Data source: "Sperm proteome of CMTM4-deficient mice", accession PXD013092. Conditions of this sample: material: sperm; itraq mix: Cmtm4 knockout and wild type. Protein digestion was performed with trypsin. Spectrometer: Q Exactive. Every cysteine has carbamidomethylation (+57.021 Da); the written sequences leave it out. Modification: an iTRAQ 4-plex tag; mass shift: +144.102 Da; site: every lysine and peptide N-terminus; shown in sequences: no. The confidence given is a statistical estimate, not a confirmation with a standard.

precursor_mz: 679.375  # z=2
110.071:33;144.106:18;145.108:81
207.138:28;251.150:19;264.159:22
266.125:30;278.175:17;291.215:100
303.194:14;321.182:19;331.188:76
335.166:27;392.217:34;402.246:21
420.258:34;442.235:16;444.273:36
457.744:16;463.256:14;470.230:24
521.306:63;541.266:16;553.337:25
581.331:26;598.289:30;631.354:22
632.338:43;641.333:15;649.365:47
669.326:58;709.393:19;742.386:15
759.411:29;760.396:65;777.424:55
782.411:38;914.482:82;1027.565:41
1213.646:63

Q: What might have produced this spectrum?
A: WLHQQTEK, 99%

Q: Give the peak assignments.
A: imm H = 110.071 | tag ion = 145.108 | int(LH) = 251.150 | int(HQ) = 266.125 | y1 = 291.215 | a1 = 303.194 | b1 = 331.188 | y2-H2O = 402.246 | y2 = 420.258 | b2 = 444.273 | y6(2+) = 457.744 | y3 = 521.306 | a3 = 553.337 | b3 = 581.331 | y4-H2O = 631.354 | y4-NH3 = 632.338 | y4 = 649.365 | b4 = 709.393 | y5-H2O = 759.411 | y5-NH3 = 760.396 | y5 = 777.424 | y6 = 914.482 | y7 = 1027.565

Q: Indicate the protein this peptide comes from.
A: UDP-glucose:glycoprotein glucosyltransferase 1 (Uggt1, Q6P5E4), residues 1324 to 1331.

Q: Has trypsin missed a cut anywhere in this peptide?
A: No.

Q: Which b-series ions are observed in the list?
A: b1, b2, b3 and b4.

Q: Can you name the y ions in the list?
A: y1, y2, y3, y4, y5, y6 and y7.